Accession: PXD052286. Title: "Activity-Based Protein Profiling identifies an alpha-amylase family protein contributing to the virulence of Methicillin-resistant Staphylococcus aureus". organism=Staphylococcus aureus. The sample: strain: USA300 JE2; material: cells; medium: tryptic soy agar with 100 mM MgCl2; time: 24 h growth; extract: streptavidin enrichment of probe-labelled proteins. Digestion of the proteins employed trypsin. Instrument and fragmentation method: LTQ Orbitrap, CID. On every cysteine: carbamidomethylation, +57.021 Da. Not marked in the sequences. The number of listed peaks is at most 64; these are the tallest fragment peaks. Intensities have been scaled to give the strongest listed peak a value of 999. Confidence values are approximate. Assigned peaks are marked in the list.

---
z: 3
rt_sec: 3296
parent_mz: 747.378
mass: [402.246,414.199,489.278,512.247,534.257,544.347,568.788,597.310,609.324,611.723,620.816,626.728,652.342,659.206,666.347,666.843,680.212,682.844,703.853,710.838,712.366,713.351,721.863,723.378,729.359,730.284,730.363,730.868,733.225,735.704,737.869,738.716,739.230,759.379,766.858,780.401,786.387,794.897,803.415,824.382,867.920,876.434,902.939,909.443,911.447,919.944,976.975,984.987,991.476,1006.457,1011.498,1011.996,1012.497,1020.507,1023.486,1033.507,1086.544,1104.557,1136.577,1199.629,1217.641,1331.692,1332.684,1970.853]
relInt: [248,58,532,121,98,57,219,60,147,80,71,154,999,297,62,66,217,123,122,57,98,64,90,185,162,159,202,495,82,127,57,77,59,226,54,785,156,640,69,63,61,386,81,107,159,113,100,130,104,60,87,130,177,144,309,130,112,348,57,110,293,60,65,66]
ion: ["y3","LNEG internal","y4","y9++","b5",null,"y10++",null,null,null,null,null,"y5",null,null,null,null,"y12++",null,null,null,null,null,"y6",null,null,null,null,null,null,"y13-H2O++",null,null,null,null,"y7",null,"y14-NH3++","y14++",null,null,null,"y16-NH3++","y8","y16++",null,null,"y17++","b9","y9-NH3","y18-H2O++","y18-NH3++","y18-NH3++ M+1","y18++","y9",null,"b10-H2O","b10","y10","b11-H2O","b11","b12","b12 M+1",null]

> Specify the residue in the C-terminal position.
It is arginine (R).

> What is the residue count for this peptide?
20 amino acid residues.

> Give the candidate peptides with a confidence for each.
SLAFDTIQDILNEGAYSNLR (99%)

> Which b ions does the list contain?
b5, b9, b10, b11 and b12.

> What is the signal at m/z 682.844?
Assignment for m/z 682.844: y12++, i.e. the last 12 residues (DILNEGAYSNLR), charge 2+.

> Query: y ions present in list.
y3, y4, y5, y6, y7, y8, y9, y10, y12, y14, y16, y17 and y18.